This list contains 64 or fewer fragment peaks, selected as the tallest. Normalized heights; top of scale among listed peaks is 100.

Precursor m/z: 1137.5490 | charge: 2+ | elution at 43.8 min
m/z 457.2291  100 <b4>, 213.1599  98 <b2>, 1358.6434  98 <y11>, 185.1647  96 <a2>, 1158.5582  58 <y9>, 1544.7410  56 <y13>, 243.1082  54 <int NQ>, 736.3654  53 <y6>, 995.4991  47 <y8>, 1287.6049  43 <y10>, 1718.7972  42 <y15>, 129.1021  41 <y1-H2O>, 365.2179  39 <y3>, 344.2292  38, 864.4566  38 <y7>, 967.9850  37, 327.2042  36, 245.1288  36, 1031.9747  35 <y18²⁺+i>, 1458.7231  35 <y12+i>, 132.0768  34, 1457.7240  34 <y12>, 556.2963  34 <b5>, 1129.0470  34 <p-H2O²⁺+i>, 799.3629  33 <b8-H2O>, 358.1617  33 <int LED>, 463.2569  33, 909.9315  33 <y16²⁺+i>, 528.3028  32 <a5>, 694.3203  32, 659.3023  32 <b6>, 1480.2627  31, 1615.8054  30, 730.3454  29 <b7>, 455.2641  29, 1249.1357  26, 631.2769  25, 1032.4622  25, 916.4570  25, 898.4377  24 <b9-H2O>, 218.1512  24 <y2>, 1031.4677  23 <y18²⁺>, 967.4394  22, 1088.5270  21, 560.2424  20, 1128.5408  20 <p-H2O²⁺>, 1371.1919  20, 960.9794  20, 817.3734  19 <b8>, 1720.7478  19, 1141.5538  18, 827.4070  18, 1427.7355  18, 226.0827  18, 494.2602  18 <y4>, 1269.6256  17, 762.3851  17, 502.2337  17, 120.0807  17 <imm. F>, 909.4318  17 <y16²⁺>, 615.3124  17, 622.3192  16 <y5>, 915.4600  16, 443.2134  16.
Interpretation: VLEDVCASVAEYMKNQEFAK
Est. probability: 0.99
Modified residues: none; Calculated monoisotopic mass: 2273.0708 Da; Precursor error: +5.6 ppm; Share of listed intensity explained: 66%; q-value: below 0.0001; From protein: N-acetylglucosamine-6-phosphate deacetylase (Amuc_0948, B2UQP5); Position in protein: 104-123; Taxon: Akkermansia muciniphila; Measured neutral mass: 2273.083 Da; Stretches of unproven order: V1-L2, E3-D4, A19-K20

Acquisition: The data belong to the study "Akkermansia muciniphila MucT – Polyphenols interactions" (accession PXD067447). Biological source: Akkermansia muciniphila ATCC BAA-835. Proteins were proteolysed with trypsin. Instrument: Orbitrap Exploris 480 (fragmentation by HCD).